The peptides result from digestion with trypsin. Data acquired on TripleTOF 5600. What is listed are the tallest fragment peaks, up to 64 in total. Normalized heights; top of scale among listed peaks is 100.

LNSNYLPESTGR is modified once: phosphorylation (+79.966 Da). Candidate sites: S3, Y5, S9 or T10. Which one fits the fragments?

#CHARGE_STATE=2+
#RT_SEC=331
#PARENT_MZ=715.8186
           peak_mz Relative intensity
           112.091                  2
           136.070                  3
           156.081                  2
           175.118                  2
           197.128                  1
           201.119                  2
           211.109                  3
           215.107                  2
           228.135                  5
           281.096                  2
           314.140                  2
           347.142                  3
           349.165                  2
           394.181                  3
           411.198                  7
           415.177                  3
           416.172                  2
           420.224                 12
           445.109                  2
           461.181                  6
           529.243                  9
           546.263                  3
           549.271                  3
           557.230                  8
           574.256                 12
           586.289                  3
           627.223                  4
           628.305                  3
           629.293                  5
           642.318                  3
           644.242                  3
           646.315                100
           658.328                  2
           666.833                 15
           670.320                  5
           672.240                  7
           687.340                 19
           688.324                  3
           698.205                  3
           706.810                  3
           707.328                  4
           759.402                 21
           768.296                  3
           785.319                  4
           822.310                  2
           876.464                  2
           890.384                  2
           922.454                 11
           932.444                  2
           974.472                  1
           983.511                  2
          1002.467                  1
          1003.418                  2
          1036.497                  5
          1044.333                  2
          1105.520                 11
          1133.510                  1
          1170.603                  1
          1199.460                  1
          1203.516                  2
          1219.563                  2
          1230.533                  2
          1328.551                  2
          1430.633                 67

It sits on S3: LNS[Phospho]NYLPESTGR. The evidence from y8 at 922.454 and y9 at 1036.497 fits S3 and not Y5. Putting the modification on S3 matches y4 at 420.224, y6 at 646.315 and y7 at 759.402; putting it on S9 does not. The fragment evidence, y4 at 420.224, y6 at 646.315 and y7 at 759.402, agrees with S3 but not with T10.

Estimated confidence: 0.99
Fragment assignments: 175.12: y1, 420.22: y4, 549.27: y5, 646.32: y6, 759.40: y7, 922.45: y8, 1036.50: y9, 1203.52: y10, 228.14: b2, 672.24: b5, 785.32: b6, 628.31: y6-18, 629.29: y6-17, 1105.52: y10-98, 1219.56: y11-98, 211.11: b2-17, 411.20: b4-98, 574.26: b5-98, 687.34: b6-98, 768.30: b6-17, 644.24: a5, 666.83: p-98^2+, 706.81: p-18^2+, 1430.63: p, 445.11: internal-S[Phospho]NY